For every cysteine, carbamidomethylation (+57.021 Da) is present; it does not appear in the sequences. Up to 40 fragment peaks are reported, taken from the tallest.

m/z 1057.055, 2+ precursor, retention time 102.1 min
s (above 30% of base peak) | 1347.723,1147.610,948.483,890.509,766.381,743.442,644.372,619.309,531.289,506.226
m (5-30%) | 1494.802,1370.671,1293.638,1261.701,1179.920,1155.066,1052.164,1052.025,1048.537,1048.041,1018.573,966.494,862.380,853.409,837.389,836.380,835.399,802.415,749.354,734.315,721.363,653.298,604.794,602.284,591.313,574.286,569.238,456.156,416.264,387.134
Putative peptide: no peptide assigned

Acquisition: Source species: Adineta vaga. Experimental condition: material: whole animal soluble protein extract. The peptides come from proteins digested with trypsin. Source instrument: timsTOF Pro.